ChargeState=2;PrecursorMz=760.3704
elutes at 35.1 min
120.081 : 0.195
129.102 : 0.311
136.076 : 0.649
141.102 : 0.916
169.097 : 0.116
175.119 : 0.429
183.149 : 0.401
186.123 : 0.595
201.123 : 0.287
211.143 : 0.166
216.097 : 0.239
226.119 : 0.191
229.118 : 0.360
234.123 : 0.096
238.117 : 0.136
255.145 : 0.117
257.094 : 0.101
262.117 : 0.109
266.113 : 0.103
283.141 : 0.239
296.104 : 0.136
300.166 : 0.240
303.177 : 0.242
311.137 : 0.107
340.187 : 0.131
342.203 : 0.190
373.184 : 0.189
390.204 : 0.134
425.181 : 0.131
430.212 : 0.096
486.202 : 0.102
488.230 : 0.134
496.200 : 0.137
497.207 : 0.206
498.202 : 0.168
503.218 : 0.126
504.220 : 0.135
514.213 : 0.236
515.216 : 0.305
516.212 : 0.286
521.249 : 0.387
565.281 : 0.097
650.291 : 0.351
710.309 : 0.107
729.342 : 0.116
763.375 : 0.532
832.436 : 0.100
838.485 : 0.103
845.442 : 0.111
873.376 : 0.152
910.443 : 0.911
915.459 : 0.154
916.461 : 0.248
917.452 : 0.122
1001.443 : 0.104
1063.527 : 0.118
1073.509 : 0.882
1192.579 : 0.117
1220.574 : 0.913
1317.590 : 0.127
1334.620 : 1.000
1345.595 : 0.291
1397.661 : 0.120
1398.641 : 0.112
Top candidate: (+57.02)-KNFYFLEMNTR (prob. 90%)
Mods: carbamidomethylation on the N-terminus
Intensity explained: 53%
Backbone bonds with an ion: 9 of 10
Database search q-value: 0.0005
Observed mass: 1518.726 Da
Residues the ladder does not order: N9-T10
Identified fragments: imm(F) 120.081, imm(Y) 136.076, y1 175.119, b1 186.123, internal NT 216.097, internal NF-CO 234.123, internal NF 262.117, b2-NH3 283.141, b2 300.166, internal FY 311.137, y3-NH3 373.184, y3 390.204, internal NFY 425.181, b3-NH3 430.212, y4-NH3 504.220, y4 521.249, y5 650.291, y6 763.375, y7 910.443, y8 1073.509, y9 1220.574, y10-NH3 1317.590, y10 1334.620

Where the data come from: The sample is from Homo sapiens. Sample conditions: strain: Flp-In 293 T-REx; material: cells; genotype: BirA*-GR3KR SUMOylation-deficient glucocorticoid receptor (K277,293,703R), tetracycline-inducible; treatment: dexamethasone; time: 6 h; extract: Strep-Tactin biotin pull-down. Digestion protease: trypsin. MS2 spectra: HCD, acquired on LTQ Orbitrap Elite.